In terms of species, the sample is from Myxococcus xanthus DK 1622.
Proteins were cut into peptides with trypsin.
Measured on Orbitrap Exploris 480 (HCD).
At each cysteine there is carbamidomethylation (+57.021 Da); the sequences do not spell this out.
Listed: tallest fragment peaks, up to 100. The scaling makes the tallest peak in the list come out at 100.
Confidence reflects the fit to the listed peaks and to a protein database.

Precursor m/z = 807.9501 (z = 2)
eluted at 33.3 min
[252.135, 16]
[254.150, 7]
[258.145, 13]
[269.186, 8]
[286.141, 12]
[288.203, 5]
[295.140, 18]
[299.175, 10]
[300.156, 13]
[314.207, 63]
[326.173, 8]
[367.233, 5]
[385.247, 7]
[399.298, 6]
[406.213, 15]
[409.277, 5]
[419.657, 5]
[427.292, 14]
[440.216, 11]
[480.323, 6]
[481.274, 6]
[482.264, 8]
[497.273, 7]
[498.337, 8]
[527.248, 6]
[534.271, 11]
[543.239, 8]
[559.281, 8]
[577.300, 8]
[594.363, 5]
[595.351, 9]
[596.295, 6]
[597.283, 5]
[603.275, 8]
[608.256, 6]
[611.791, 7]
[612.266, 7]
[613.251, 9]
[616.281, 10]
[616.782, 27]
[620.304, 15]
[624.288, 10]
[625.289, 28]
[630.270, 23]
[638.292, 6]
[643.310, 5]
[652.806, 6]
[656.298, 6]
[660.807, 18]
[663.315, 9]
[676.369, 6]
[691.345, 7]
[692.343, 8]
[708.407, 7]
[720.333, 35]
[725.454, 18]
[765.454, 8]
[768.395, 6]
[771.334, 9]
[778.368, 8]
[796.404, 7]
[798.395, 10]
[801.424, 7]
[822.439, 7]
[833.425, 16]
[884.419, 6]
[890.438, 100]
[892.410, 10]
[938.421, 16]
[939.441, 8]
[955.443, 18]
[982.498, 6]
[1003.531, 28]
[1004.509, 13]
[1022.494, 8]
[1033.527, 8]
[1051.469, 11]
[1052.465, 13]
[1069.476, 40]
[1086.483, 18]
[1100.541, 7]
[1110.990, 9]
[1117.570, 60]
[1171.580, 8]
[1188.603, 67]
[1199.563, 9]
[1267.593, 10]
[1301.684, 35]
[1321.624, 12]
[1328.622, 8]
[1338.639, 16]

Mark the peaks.
406.213 y_3 +MQK; 534.271 y_4 +Q; 663.315 y_5 +E; 720.333 y_6 +G; 833.425 y_7 +L; 890.438 y_8 +G; 1003.531 y_9 +L; 1117.570 y_10 +N; 559.281 y_10²⁺; 1188.603 y_11 +A; 1301.684 y_12 +L; 314.207 b_3 +SLI; 427.292 b_4 +L; 498.337 b_5 +A; 725.454 b_7 +NL; 258.145 y_2-NH3; 1100.541 y_10-NH3; 1171.580 y_11-NH3; 409.277 b_4-H2O; 480.323 b_5-H2O; 594.363 b_6-H2O; 595.351 b_6-NH3; 765.454 b_8-NH3; 399.298 a_4; 300.156 int LGE

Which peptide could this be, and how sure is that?
- SLILANLGLGEQMQK (99%)

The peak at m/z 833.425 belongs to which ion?
Ion: y_7. m/z: 833.425. Corresponds to the last 7 residues (LGEQMQK), charge 1+.

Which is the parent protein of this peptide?
Thioredoxin (MXAN_2256, Q1DA46), residues 510 to 524.

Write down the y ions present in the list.
y3, y4, y5, y6, y7, y8, y9, y10, y11 and y12.